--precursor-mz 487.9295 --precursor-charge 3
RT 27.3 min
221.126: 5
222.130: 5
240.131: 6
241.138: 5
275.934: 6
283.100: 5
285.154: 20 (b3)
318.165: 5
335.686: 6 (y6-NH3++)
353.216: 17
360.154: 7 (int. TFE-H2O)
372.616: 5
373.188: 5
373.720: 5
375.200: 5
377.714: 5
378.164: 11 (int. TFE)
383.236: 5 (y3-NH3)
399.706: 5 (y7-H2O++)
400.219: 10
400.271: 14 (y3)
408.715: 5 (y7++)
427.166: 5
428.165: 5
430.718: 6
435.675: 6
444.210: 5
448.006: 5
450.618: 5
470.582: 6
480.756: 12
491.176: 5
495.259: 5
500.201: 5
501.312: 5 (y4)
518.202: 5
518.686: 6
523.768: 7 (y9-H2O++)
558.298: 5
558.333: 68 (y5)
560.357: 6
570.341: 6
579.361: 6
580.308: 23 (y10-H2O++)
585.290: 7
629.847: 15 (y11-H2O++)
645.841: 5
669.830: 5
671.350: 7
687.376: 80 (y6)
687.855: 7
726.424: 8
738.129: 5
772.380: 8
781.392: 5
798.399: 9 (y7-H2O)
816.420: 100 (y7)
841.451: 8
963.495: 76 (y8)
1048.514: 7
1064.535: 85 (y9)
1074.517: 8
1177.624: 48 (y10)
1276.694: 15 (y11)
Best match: ANVLTFEEGTPKR
Reliability: 0.99
Matched intensity: 69% | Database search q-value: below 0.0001 | Source protein: TonB-dependent outer membrane receptor (CCNA_01738, A0A0H3C848) | Location: 689-701 | Protein's organism: Caulobacter vibrioides | Neutral mass: 1460.767 Da

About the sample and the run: Organism of origin: Caulobacter vibrioides NA1000. The peptides result from digestion with trypsin. Spectra were acquired on timsTOF Pro.